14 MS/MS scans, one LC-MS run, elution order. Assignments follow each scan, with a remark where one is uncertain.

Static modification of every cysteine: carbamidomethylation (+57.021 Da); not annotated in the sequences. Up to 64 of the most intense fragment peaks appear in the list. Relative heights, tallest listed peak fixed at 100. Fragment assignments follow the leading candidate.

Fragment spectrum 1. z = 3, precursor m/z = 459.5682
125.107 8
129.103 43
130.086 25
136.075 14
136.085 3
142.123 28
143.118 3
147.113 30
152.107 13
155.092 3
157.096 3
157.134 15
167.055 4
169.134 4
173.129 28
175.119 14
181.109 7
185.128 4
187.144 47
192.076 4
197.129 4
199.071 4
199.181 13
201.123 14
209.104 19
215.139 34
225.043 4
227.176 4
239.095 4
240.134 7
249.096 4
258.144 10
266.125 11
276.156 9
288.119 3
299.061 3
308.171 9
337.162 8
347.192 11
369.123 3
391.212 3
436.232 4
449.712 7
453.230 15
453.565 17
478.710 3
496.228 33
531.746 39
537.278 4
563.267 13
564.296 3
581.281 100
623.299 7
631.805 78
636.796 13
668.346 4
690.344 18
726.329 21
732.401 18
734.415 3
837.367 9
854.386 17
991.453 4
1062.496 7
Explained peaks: y1-H2O = 129.103, y1-NH3 = 130.086, immonium Y = 136.075, y1 = 147.113, TV-CO internal = 173.129, AH-CO internal = 181.109, a2 = 187.144, b2-H2O = 197.129, TV internal = 201.123, AH internal = 209.104, b2 = 215.139, y2-H2O = 258.144, HQ internal = 266.125, y2 = 276.156, SEA internal = 288.119, VAH internal = 308.171, AHQ internal = 337.162, y3 = 347.192, VAHQ internal = 436.232, precursor-H2O+++ = 453.230, precursor-H2O+++ isotope = 453.565, y8++ = 496.228, y9++ = 531.746, y5 = 563.267, y10++ = 581.281, y11++ = 631.805, y6 = 726.329, y7-NH3 = 837.367, y7 = 854.386, y8 = 991.453
Interpretation: LTVAHQYSEAEK selected as M+1
ID confidence: 0.99
Intensity explained: 74% | Cleavages seen: 10 of 11

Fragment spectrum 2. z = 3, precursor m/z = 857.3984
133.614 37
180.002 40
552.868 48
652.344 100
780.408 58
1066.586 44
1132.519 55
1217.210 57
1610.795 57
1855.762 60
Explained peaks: y5 = 652.344, y6 = 780.408, b9 = 1132.519
Interpretation: RKQFDDNNNSNINDNQSIYNR selected as M+1
ID confidence: 0.55

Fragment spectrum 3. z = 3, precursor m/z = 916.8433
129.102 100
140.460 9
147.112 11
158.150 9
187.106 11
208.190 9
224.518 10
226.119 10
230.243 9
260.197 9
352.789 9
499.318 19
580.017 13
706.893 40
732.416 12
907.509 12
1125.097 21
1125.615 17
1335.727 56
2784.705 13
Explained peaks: y1-H2O = 129.102, y1 = 147.112, SV internal = 187.106, y2 = 260.197, b5 = 499.318, b14++ = 706.893, y14++ = 732.416, y22++ = 1125.097, y13 = 1335.727
Interpretation: KSVAIGGVTNNDKKPTTTTTATTSILK selected as M+1
ID confidence: 0.60

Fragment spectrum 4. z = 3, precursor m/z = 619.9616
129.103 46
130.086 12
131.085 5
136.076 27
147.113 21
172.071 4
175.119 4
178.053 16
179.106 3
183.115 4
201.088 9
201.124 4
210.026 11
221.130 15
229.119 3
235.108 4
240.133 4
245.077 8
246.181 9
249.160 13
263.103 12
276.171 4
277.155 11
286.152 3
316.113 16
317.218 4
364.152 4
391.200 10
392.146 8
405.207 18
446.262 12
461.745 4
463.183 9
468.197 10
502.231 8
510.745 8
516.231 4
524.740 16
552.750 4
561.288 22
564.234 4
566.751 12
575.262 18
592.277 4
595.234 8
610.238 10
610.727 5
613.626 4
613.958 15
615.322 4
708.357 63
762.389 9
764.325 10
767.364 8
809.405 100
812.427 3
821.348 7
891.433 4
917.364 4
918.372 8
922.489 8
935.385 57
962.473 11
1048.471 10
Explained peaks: y1-H2O = 129.103, y1-NH3 = 130.086, y1 = 147.113, NG internal = 172.071, EA internal = 201.088, FD-CO internal = 235.108, DE internal = 245.077, y2 = 246.181, FD internal = 263.103, b2 = 276.171, DEA internal = 316.113, y3 = 317.218, TFD internal = 364.152, b3 = 391.200, FDE internal = 392.146, y7++ = 405.207, y4 = 446.262, y8++ = 461.745, FDEA internal = 463.183, b9++ = 468.197, b10-NH3++ = 516.231, b10++ = 524.740, y5 = 561.288, b11-NH3++ = 566.751, b11++ = 575.262, b5 = 592.277, precursor-H2O+++ = 613.626, precursor-NH3+++ = 613.958, y6 = 708.357, b7 = 764.325, y7 = 809.405, b8 = 821.348, y8 = 922.489, b9 = 935.385, b10 = 1048.471
Interpretation: KFDSNGDGNITFDEAVK selected as M+1
ID confidence: 0.99
Intensity explained: 72% | Cleavages seen: 13 of 16

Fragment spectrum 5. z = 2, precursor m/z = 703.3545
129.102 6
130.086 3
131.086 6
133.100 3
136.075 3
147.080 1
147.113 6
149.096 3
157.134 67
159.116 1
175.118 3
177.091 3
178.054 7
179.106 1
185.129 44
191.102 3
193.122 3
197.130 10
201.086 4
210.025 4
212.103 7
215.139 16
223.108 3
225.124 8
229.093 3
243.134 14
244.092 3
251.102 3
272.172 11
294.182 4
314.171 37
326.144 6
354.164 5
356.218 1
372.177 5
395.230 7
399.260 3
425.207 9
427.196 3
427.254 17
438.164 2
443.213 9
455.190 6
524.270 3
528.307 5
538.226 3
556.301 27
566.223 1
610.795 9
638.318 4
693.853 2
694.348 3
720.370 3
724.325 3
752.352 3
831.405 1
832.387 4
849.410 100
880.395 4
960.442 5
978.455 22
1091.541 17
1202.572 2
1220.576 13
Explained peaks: y1-H2O = 129.102, y1-NH3 = 130.086, y1 = 147.113, a2 = 157.134, b2 = 185.129, PN internal = 212.103, IE-CO internal = 215.139, IE-H2O internal = 225.124, NN internal = 229.093, IE internal = 243.134, NE internal = 244.092, y2 = 294.182, b3 = 314.171, PNN internal = 326.144, ELE-H2O internal = 354.164, IEL internal = 356.218, ELE internal = 372.177, y3 = 395.230, a4 = 399.260, y7++ = 425.207, b4 = 427.254, EPNN internal = 455.190, y4 = 524.270, a5 = 528.307, b5 = 556.301, y10++ = 610.795, y5 = 638.318, precursor-H2O++ = 693.853, precursor-NH3++ = 694.348, y6 = 752.352, y7-H2O = 831.405, y7-NH3 = 832.387, y7 = 849.410, y8-H2O = 960.442, y8 = 978.455, y9 = 1091.541, y10-H2O = 1202.572, y10 = 1220.576
Interpretation: AIELEPNNETFK selected as M+1
ID confidence: 0.99
Intensity explained: 83% | Cleavages seen: 10 of 11

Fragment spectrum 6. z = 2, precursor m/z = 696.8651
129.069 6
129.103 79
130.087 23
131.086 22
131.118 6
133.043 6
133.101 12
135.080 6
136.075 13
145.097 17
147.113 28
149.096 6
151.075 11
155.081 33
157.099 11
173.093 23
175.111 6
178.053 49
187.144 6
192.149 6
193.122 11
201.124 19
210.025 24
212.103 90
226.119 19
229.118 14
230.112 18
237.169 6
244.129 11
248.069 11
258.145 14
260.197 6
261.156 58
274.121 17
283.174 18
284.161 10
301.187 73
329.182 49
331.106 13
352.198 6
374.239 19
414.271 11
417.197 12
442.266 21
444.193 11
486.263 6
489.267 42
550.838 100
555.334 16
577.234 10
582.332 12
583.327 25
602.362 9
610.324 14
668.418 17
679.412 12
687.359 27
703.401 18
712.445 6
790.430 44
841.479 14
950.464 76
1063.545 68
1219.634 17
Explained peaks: y1-H2O = 129.103, y1-NH3 = 130.087, immonium C(cam) = 133.043, a2 = 145.097, y1 = 147.113, b2-H2O = 155.081, GV internal = 157.099, b2 = 173.093, ID-CO internal = 201.124, b3-H2O = 212.103, ID internal = 229.118, b3 = 230.112, y2-NH3 = 244.129, CS internal = 248.069, TGV internal = 258.145, y2 = 261.156, LC internal = 274.121, a4 = 301.187, b4 = 329.182, y3 = 374.239, a5 = 414.271, STID internal = 417.197, b5 = 442.266, y4 = 489.267, y11++ = 610.324, precursor-H2O++ = 687.359, y6 = 703.401, y7 = 790.430, y8 = 950.464, y9 = 1063.545, y11 = 1219.634
Interpretation: ATGVLCSTIDINK selected as M+1
ID confidence: 0.99
Intensity explained: 66% | Cleavages seen: 10 of 12

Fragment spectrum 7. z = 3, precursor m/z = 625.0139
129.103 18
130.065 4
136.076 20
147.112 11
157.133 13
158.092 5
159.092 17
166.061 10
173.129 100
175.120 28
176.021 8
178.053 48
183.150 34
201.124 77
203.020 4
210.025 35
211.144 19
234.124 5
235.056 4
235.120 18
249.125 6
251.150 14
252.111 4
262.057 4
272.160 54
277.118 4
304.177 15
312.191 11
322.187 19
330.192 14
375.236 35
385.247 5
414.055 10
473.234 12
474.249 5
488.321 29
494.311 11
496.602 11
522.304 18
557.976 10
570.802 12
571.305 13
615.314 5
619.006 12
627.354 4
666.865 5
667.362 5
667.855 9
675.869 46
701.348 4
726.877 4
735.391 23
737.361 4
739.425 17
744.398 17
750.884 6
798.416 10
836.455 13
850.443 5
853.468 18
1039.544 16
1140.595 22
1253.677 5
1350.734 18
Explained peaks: y1-NH3 = 158.092, immonium W = 159.092, a2 = 173.129, y1 = 175.120, PL-CO internal = 183.150, b2 = 201.124, PL internal = 211.144, HP internal = 235.120, IH internal = 251.150, NH internal = 252.111, b3 = 272.160, PLT internal = 312.191, AIH internal = 322.187, y3 = 375.236, b4 = 385.247, y4 = 488.321, a5 = 494.311, b5 = 522.304, y14+++ = 557.976, y9++ = 570.802, y9++ isotope = 571.305, precursor-NH3+++ = 619.006, y11-H2O++ = 666.865, y11-NH3++ = 667.362, y11++ = 675.869, y12-H2O++ = 735.391, y6 = 739.425, y12++ = 744.398, y14++ = 836.455, y7 = 853.468, y8 = 1039.544, y9 = 1140.595, y10 = 1253.677, y11 = 1350.734
Interpretation: SIAIHPLTWNNHISLR selected as M+1
ID confidence: 0.99
Intensity explained: 71% | Cleavages seen: 12 of 15

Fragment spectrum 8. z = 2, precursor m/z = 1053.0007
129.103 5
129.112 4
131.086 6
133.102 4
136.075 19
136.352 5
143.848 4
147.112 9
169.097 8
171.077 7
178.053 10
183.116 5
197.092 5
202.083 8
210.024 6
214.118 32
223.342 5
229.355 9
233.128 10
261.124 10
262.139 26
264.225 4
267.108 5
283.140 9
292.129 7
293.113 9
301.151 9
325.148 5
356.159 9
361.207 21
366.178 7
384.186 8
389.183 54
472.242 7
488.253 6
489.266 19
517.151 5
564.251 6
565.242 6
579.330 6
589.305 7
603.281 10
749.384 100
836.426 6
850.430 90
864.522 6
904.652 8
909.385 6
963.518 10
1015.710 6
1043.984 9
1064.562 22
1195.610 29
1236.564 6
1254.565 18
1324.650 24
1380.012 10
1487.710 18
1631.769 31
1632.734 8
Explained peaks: y1-H2O = 129.103, immonium Y = 136.075, y1 = 147.112, b2-NH3 = 197.092, NS internal = 202.083, b2 = 214.118, PY-CO internal = 233.128, PY internal = 261.124, y2 = 262.139, b3-H2O = 283.140, YQ internal = 292.129, YE internal = 293.113, b3 = 301.151, y3 = 361.207, b4-H2O = 384.186, PYQ internal = 389.183, y4-NH3 = 472.242, PYQV internal = 488.253, y4 = 489.266, y10-H2O++ = 589.305, PYQVD internal = 603.281, y6 = 749.384, y7 = 850.430, b9 = 909.385, y8 = 963.518, precursor-NH3++ = 1043.984, y9 = 1064.562, y10 = 1195.610, b12-H2O = 1236.564, b12 = 1254.565, y11 = 1324.650, y12 = 1487.710, y14 = 1631.769
Interpretation: VNSTAGSYEMTITPYQVDK selected as M+1
ID confidence: 0.99
Intensity explained: 79% | Cleavages seen: 14 of 18

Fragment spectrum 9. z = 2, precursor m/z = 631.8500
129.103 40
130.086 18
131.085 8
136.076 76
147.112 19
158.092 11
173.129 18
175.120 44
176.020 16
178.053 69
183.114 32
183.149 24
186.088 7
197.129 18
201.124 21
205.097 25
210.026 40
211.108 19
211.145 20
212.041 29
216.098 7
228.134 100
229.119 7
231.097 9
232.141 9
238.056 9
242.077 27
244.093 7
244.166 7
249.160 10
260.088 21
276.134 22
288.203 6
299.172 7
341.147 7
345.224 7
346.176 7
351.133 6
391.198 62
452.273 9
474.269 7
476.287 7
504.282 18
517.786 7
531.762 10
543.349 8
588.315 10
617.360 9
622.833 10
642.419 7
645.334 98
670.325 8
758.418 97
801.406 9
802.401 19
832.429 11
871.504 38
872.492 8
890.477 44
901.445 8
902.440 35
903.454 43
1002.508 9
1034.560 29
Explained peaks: immonium Y = 136.076, y1-NH3 = 158.092, y1 = 175.120, b2-NH3 = 211.108, NE-CO internal = 216.098, b2 = 228.134, y2 = 232.141, NE internal = 244.093, y3 = 345.224, b3 = 391.198, y4 = 474.269, a4 = 476.287, b4 = 504.282, y9++ = 517.786, y5 = 588.315, b5 = 617.360, precursor-NH3++ = 622.833, y6 = 645.334, y7 = 758.418, y8 = 871.504, y9 = 1034.560
Interpretation: LNYILGNEIGR selected as M+1
ID confidence: 0.99
Intensity explained: 46% | Cleavages seen: 9 of 10

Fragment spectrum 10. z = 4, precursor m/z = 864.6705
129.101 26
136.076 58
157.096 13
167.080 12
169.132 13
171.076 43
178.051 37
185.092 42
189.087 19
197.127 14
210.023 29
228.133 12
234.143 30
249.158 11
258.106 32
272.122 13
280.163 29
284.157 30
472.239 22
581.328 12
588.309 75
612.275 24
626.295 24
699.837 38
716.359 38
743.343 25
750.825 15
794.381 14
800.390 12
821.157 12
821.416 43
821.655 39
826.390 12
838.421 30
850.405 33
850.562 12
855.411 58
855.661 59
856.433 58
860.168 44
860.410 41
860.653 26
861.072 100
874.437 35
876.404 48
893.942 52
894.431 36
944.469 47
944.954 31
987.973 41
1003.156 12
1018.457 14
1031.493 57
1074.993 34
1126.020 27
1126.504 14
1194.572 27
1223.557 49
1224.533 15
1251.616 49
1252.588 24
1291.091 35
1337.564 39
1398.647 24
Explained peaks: y1-H2O = 129.101, SP-CO internal = 157.096, SP-H2O internal = 167.080, PV-CO internal = 169.132, b2-H2O = 171.076, SP internal = 185.092, b2 = 189.087, PV internal = 197.127, y2 = 234.143, b3-H2O = 258.106, SPV internal = 284.157, b5 = 472.239, y12++ = 626.295, y13++ = 699.837, b8-H2O = 743.343, y7 = 794.381, y16++ = 850.405, b9-H2O = 856.433, precursor-NH3++++ = 860.168, y25+++ = 861.072, b9 = 874.437, y17++ = 893.942, y18++ = 944.469, y19++ = 987.973, y20++ = 1031.493, y21++ = 1074.993, y11 = 1194.572, y12 = 1251.616, y25++ = 1291.091, y13 = 1398.647
Interpretation: STSPVTTSIPSFTSSSTSTSLFGPTTTTTDKDSK selected as M+1
ID confidence: 0.90
Intensity explained: 51% | Cleavages seen: 14 of 33

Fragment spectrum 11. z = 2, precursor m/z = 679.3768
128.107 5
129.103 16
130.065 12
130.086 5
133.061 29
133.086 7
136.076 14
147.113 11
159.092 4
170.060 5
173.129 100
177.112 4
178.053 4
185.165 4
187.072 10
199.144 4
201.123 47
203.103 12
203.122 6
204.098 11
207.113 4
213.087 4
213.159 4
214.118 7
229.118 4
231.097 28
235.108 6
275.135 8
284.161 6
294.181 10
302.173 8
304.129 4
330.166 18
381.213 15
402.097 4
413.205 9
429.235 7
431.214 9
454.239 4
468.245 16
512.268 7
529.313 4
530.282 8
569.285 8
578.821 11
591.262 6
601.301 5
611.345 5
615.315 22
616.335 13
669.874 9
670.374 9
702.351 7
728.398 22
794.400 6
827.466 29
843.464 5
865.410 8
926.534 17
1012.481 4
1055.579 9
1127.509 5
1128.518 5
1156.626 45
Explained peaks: y1-H2O = 129.103, y1-NH3 = 130.086, y1 = 147.113, a2 = 173.129, VI-CO internal = 185.165, VV internal = 199.144, b2 = 201.123, TE-CO internal = 203.103, FS-CO internal = 207.113, TE-H2O internal = 213.087, VI internal = 213.159, EV internal = 229.118, TE internal = 231.097, FS internal = 235.108, b3-H2O = 284.161, y2 = 294.181, b3 = 302.173, VTE internal = 330.166, y3 = 381.213, b4-H2O = 413.205, VTEV internal = 429.235, b4 = 431.214, y4 = 468.245, b5-H2O = 512.268, b5 = 530.282, y10++ = 578.821, b6-H2O = 611.345, y5 = 615.315, precursor-H2O++ = 669.874, precursor-H2O++ isotope = 670.374, y6 = 728.398, y7 = 827.466, y8 = 926.534, y9 = 1055.579, y10 = 1156.626
Interpretation: TVTEVVIFSSFK selected as M+1
ID confidence: 0.99
Intensity explained: 72% | Cleavages seen: 10 of 11

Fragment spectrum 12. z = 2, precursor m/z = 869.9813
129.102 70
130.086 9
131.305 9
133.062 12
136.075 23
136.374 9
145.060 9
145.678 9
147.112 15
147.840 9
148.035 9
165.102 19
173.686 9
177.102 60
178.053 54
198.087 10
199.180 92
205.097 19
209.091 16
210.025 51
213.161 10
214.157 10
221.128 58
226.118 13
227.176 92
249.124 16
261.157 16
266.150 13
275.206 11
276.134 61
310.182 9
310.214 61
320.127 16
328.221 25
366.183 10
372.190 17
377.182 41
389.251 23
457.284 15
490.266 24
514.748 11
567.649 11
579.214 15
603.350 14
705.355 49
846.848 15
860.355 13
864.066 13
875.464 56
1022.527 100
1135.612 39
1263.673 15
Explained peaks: y1-H2O = 129.102, y1-NH3 = 130.086, y1 = 147.112, FG-CO internal = 177.102, a2 = 199.180, FG internal = 205.097, TF-CO internal = 221.128, b2 = 227.176, TF internal = 249.124, y2 = 275.206, FQ internal = 276.134, b3-H2O = 310.214, b3 = 328.221, GISN internal = 372.190, TFQ internal = 377.182, y3 = 389.251, b4-H2O = 457.284, LTFQ internal = 490.266, b5 = 603.350, y6 = 705.355, y8 = 875.464, y9 = 1022.527, y10 = 1135.612, y11 = 1263.673
Interpretation: LLTFQIFGISNDNKK selected as M+1
ID confidence: 0.99
Intensity explained: 70% | Cleavages seen: 10 of 14

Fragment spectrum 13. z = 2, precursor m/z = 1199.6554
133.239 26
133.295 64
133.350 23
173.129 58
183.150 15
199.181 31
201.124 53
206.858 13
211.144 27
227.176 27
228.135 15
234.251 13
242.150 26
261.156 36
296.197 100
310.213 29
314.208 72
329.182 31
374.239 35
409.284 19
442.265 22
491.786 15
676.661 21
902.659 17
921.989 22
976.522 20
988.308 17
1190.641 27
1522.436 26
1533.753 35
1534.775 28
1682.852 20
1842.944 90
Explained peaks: LS-CO internal = 173.129, PL-CO internal = 183.150, a2 = 199.181, LS internal = 201.124, PL internal = 211.144, b2 = 227.176, NI internal = 228.135, IQ internal = 242.150, y2 = 261.156, b3-H2O = 296.197, PLV internal = 310.213, b3 = 314.208, SIQ internal = 329.182, y3 = 374.239, b4-H2O = 409.284, LSIQ internal = 442.265, y17++ = 921.989, precursor-NH3++ = 1190.641, y14 = 1533.753, y17 = 1842.944
Interpretation: ILSIQPLVSNIDQNSNSSIINK selected as M+1
ID confidence: 0.90
Intensity explained: 72% | Cleavages seen: 6 of 21

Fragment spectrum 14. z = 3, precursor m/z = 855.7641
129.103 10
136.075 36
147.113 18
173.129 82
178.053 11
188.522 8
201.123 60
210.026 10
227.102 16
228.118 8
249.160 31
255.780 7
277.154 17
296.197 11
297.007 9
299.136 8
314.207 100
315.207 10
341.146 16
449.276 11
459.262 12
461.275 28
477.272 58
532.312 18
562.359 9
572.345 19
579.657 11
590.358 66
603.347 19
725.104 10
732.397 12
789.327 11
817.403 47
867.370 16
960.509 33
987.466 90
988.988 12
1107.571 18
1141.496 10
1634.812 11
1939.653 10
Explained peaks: y1-H2O = 129.103, immonium Y = 136.075, y1 = 147.113, a2 = 173.129, b2 = 201.123, PE internal = 227.102, LY-CO internal = 249.160, LY internal = 277.154, b3-H2O = 296.197, PSN internal = 299.136, b3 = 314.207, PEN internal = 341.146, a4 = 449.276, b4-H2O = 459.262, y5 = 461.275, b4 = 477.272, y6 = 532.312, a5 = 562.359, b5-H2O = 572.345, b5 = 590.358, y7 = 603.347, y8 = 732.397, y16++ = 817.403, y10 = 960.509, y19++ = 987.466, y11 = 1107.571
Interpretation: SILYIPENPPSNMFDLEAAGSGLK selected as M+2
ID confidence: 0.99
Intensity explained: 85% | Cleavages seen: 12 of 23

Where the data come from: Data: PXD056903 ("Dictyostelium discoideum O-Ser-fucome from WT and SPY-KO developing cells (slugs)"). The sample analysed here came from Dictyostelium discoideum. Conditions of this sample: strain: AX3; genotype: wild type; treatment: immunoprecipitation with anti-O-Ser-fucose antibody; extract: anti-FOS immunoprecipitate. The protease here was trypsin. Setup: Q Exactive Plus, HCD.